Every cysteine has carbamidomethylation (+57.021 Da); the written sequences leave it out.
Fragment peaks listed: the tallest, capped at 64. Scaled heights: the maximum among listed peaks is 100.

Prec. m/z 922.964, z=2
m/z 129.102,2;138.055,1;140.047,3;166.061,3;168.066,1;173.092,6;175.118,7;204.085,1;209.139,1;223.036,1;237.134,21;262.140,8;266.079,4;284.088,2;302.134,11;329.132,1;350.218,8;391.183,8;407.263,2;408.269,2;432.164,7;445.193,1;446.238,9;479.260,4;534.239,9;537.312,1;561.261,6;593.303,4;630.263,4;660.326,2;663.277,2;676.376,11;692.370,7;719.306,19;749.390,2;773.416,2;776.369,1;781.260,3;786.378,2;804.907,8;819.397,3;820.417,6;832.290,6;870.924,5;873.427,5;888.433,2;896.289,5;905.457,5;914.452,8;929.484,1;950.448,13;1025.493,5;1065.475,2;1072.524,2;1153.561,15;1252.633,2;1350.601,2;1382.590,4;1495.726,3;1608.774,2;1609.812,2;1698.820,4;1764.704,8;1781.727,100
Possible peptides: {"VHLENVGAHDIVDGNQK": "very high, 99%"}
Modifications: none
Formula: C78H125N25O27
Monoisotopic mass: 1843.9177 Da
Matched intensity: 32%
Bonds covered: 14 of 16
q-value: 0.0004
Order not shown by the fragments: G14-Q16
Matched peaks:
  446.238 y4
  561.261 y5
  660.326 y6
  773.416 y7
  888.433 y8
  1025.493 y9
  1153.561 y11
  1252.633 y12
  1495.726 y14
  1608.774 y15
  804.907 y15^2
  873.427 y16^2
  237.134 b2
  350.218 b3
  479.260 b4
  593.303 b5
  692.370 b6
  749.390 b7
  820.417 b8
  1072.524 b10
  1698.820 b16
  129.102 y1-H2O
  209.139 a2
  914.452 prec-NH3^2

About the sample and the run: This sample is of Nematostella vectensis origin. Peptides were produced with trypsin as the protease. MS/MS acquired on Q Exactive. Where isotope peaks gave a fragment's charge, it was converted to its singly charged m/z.